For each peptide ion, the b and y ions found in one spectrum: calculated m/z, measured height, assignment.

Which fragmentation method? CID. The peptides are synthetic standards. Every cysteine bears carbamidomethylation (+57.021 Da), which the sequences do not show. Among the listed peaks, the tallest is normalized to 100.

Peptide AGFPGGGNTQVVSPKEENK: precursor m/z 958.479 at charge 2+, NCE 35
276.134 | 0.31 b3
373.187 | 1.07 b4
390.198 | 1.26 y3
430.208 | 0.39 b5
487.230 | 0.85 b6
515.282 | 0.27 y9(2+)
519.241 | 3.66 y4
544.251 | 0.54 b7
579.312 | 0.20 y10(2+)
647.336 | 2.26 y5
658.294 | 1.07 b8
699.362 | 0.69 b15(2+)
715.368 | 1.13 y13(2+)
743.878 | 2.19 y14(2+)
744.389 | 27.10 y6
759.342 | 1.86 b9
772.389 | 2.73 y15(2+)
820.916 | 100.00 y16(2+)
828.405 | 0.60 b17(2+)
831.421 | 40.41 y7
887.401 | 2.92 b10
894.450 | 18.92 y17(2+)
922.961 | 1.48 y18(2+)
930.489 | 13.17 y8
986.469 | 4.04 b11
1029.557 | 8.28 y9
1085.537 | 11.25 b12
1157.616 | 2.99 y10
1172.569 | 5.23 b13
1258.664 | 3.87 y11
1269.622 | 0.41 b14
1372.707 | 1.55 y12
1397.717 | 1.33 b15
1429.728 | 1.10 y13
1486.750 | 1.41 y14
1526.760 | 2.09 b16
1543.771 | 2.12 y15
1640.824 | 2.23 y16
1655.802 | 2.26 b17
1769.845 | 0.47 b18
1787.892 | 0.07 y17

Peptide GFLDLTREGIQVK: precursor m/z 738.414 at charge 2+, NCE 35
246.181 | 16.19 y2
318.181 | 7.09 b3
337.198 | 0.09 y6(2+)
374.240 | 11.41 y3
402.224 | 1.72 b7(2+)
415.248 | 1.89 y7(2+)
433.208 | 14.22 b4
465.772 | 5.00 y8(2+)
487.324 | 9.87 y4
495.256 | 5.13 b9(2+)
522.314 | 99.56 y9(2+)
544.345 | 35.79 y5
546.292 | 9.80 b5
551.798 | 13.06 b10(2+)
579.828 | 27.49 y10(2+)
615.828 | 17.91 b11(2+)
636.370 | 58.20 y11(2+)
647.340 | 7.17 b6
665.362 | 15.06 b12(2+)
673.388 | 24.54 y6
709.904 | 14.78 y12(2+)
803.441 | 34.57 b7
829.489 | 27.15 y7
930.537 | 46.88 y8
932.484 | 50.39 b8
989.505 | 31.27 b9
1043.621 | 26.20 y9
1102.589 | 90.38 b10
1158.648 | 33.76 y10
1230.648 | 100.00 b11
1271.732 | 7.12 y11
1329.716 | 78.86 b12

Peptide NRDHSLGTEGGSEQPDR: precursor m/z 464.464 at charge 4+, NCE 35
136.079 | 0.02 b2(2+)
175.084 | 3.21 b4(3+)
175.119 | 3.21 y1
194.103 | 14.61 y3(2+)
204.095 | 0.02 b5(3+)
258.132 | 9.88 y4(2+)
260.796 | 0.11 b7(3+)
262.122 | 0.55 b4(2+)
271.151 | 0.28 b2
290.146 | 3.03 y2
294.479 | 0.10 b8(3+)
305.638 | 1.63 b5(2+)
322.654 | 6.76 y5(2+)
337.493 | 0.28 b9(3+)
356.500 | 0.89 b10(3+)
362.180 | 1.36 b6(2+)
366.170 | 4.05 y6(2+)
375.508 | 1.88 b11(3+)
386.178 | 1.53 b3
387.199 | 100.00 y3
404.518 | 10.01 b12(3+)
423.191 | 1.36 y8(2+)
441.215 | 1.51 b8(2+)
447.532 | 54.88 b13(3+)
490.219 | 56.45 b14(3+)
490.559 | 56.45 y14(3+)
505.736 | 4.87 b9(2+)
515.257 | 40.82 y4
522.569 | 0.35 b15(3+)
523.237 | 1.07 b4
528.901 | 0.35 y15(3+)
534.247 | 4.76 b10(2+)
560.912 | 0.77 b16(3+)
562.758 | 41.04 b11(2+)
580.935 | 0.56 y16(3+)
606.274 | 25.07 b12(2+)
610.269 | 0.61 b5
623.289 | 0.57 y12(2+)
644.300 | 3.69 y5
670.795 | 24.67 b13(2+)
723.353 | 0.11 b6
731.332 | 0.44 y6
734.824 | 17.04 b14(2+)
735.334 | 17.04 y14(2+)
780.375 | 0.05 b7
783.351 | 0.07 b15(2+)
788.353 | 0.10 y7
845.375 | 0.07 y8
881.422 | 0.05 b8
1010.465 | 0.06 b9
1124.508 | 0.02 b11

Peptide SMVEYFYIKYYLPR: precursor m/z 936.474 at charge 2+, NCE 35
272.172 | 3.58 y2
318.148 | 1.72 b3
385.256 | 10.52 y3
447.191 | 5.76 b4
548.319 | 23.25 y4
558.316 | 2.88 y8(2+)
581.286 | 0.64 b9(2+)
610.254 | 6.10 b5
631.850 | 4.83 y9(2+)
662.818 | 0.80 b10(2+)
711.382 | 100.00 y5
713.382 | 38.45 y10(2+)
744.349 | 1.34 b11(2+)
757.323 | 7.58 b6
777.903 | 27.29 y11(2+)
827.437 | 43.38 y12(2+)
839.477 | 78.61 y6
849.418 | 1.88 b13(2+)
920.386 | 9.47 b7
952.561 | 46.26 y7
1033.470 | 15.08 b8
1115.625 | 67.87 y8
1161.565 | 1.71 b9
1262.693 | 67.53 y9
1324.628 | 13.59 b10
1425.757 | 28.34 y10
1487.692 | 8.62 b11
1554.799 | 14.54 y11
1600.776 | 7.43 b12
1653.868 | 3.49 y12
1697.828 | 0.49 b13

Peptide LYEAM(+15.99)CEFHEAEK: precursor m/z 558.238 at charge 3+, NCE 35
277.155 | 9.92 b2
307.151 | 0.13 y5(2+)
347.193 | 0.60 y3
380.685 | 0.89 y6(2+)
406.197 | 2.05 b3
445.206 | 0.48 y7(2+)
476.235 | 0.51 y4
477.234 | 1.33 b4
525.221 | 1.85 y8(2+)
598.739 | 3.72 y9(2+)
599.239 | 3.72 b9(2+)
613.294 | 0.69 y5
624.270 | 0.31 b5
634.258 | 11.34 y10(2+)
663.760 | 0.24 b10(2+)
698.779 | 100.00 y11(2+)
699.279 | 100.00 b11(2+)
760.362 | 1.20 y6
763.800 | 0.77 b12(2+)
780.311 | 27.39 y12(2+)
784.300 | 0.22 b6
889.405 | 0.26 y7
913.343 | 0.18 b7
1049.436 | 0.25 y8
1060.411 | 0.13 b8
1196.471 | 0.05 y9
1397.550 | 0.06 b11

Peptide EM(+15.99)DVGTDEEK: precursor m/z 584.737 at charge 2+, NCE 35
276.155 | 4.16 y2
277.085 | 0.60 b2
389.185 | 0.24 y7(2+)
392.112 | 0.46 b3
405.198 | 1.88 y3
520.216 | 16.08 y9(2+)
520.225 | 16.08 y4
548.202 | 8.99 b5
621.273 | 5.81 y5
649.250 | 1.57 b6
678.294 | 100.00 y6
764.277 | 4.90 b7
777.362 | 7.90 y7
892.389 | 10.22 y8
893.319 | 3.04 b8
1022.362 | 3.95 b9

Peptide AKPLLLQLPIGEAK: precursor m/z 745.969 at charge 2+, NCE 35
218.150 | 2.12 y2
297.192 | 0.68 b3
347.193 | 2.17 y3
364.221 | 0.46 y7(2+)
404.214 | 4.60 y4
410.276 | 1.46 b4
428.250 | 1.11 y8(2+)
439.297 | 1.22 b8(2+)
517.298 | 2.34 y5
523.360 | 5.45 b5
541.334 | 0.36 y10(2+)
544.366 | 2.01 b10(2+)
614.351 | 33.96 y6
636.444 | 8.70 b6
637.398 | 3.89 b12(2+)
646.403 | 100.00 y12(2+)
710.450 | 5.95 y13(2+)
727.435 | 31.54 y7
764.503 | 6.55 b7
855.493 | 21.18 y8
877.587 | 14.22 b8
968.578 | 29.10 y9
974.640 | 1.05 b9
1081.662 | 15.82 y10
1087.724 | 5.55 b10
1144.745 | 4.90 b11
1194.746 | 2.73 y11
1273.788 | 8.15 b12
1291.798 | 28.61 y12
1344.825 | 6.13 b13

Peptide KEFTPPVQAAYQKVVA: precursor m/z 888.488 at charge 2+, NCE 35
258.145 | 0.76 b2
288.192 | 0.11 y3
405.213 | 1.47 b3
416.287 | 1.66 y4
425.245 | 0.16 y8(2+)
464.250 | 0.05 b8(2+)
489.274 | 1.75 y9(2+)
499.769 | 0.41 b9(2+)
506.261 | 9.60 b4
535.287 | 0.35 b10(2+)
538.809 | 0.04 y10(2+)
544.345 | 0.92 y5
587.335 | 0.39 y11(2+)
603.314 | 0.90 b5
616.819 | 0.87 b11(2+)
635.861 | 3.01 y12(2+)
680.848 | 1.76 b12(2+)
686.385 | 0.32 y13(2+)
700.366 | 0.59 b6
707.409 | 2.18 y6
744.896 | 3.62 b13(2+)
778.446 | 1.85 y7
794.430 | 82.08 b14(2+)
799.435 | 5.73 b7
824.441 | 0.97 y15(2+)
843.964 | 100.00 b15(2+)
849.483 | 2.55 y8
927.493 | 3.76 b8
977.541 | 1.97 y9
998.531 | 4.44 b9
1069.568 | 7.44 b10
1076.610 | 0.48 y10
1173.663 | 2.00 y11
1232.631 | 6.73 b11
1270.715 | 25.68 y12
1360.690 | 10.25 b12
1371.763 | 2.18 y13
1488.785 | 1.57 b13
1518.832 | 1.78 y14
1587.853 | 0.11 b14
1647.874 | 0.65 y15

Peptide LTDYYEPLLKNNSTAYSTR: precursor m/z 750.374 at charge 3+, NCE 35
215.139 | 1.64 b2
263.635 | 0.04 y4(2+)
276.167 | 0.48 y2
299.153 | 0.91 y5(2+)
330.166 | 4.22 b3
349.677 | 0.23 y6(2+)
363.199 | 2.35 y3
393.193 | 0.12 y7(2+)
450.215 | 0.23 y8(2+)
493.229 | 4.56 b4
507.236 | 0.67 y9(2+)
526.262 | 8.96 y4
571.283 | 16.37 y10(2+)
597.299 | 8.97 y5
618.829 | 0.34 b10(2+)
627.826 | 7.77 y11(2+)
656.293 | 6.72 b5
675.851 | 0.91 b11(2+)
684.367 | 2.76 y12(2+)
698.347 | 12.19 y6
732.872 | 72.12 b12(2+)
732.894 | 72.12 y13(2+)
776.388 | 3.22 b13(2+)
785.335 | 16.38 b6
785.379 | 16.38 y7
797.415 | 26.61 y14(2+)
826.912 | 2.80 b14(2+)
862.430 | 3.10 b15(2+)
878.947 | 55.03 y15(2+)
882.388 | 0.66 b7
899.422 | 2.07 y8
943.962 | 1.33 b16(2+)
960.479 | 25.10 y16(2+)
987.478 | 0.59 b17(2+)
995.472 | 2.52 b8
1013.465 | 5.05 y9
1017.992 | 100.00 y17(2+)
1038.002 | 0.08 b18(2+)
1068.516 | 13.37 y18(2+)
1108.556 | 6.40 b9
1141.560 | 0.60 y10
1236.651 | 0.92 b10
1254.644 | 0.31 y11
1350.694 | 0.34 b11
1464.737 | 0.31 b12
1464.781 | 0.31 y13
1551.769 | 0.06 b13

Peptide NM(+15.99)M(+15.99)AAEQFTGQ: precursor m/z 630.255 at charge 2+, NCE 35
204.098 | 19.06 y2
262.086 | 3.00 b2
305.146 | 32.64 y3
409.121 | 5.27 b3
452.214 | 65.53 y4
480.158 | 17.72 b4
551.195 | 63.62 b5
580.273 | 92.33 y5
680.238 | 100.00 b6
709.315 | 51.42 y6
780.352 | 17.54 y7
808.296 | 67.24 b7
851.389 | 6.02 y8
955.365 | 67.14 b8
998.425 | 1.40 y9
1056.412 | 73.19 b9
1113.434 | 39.58 b10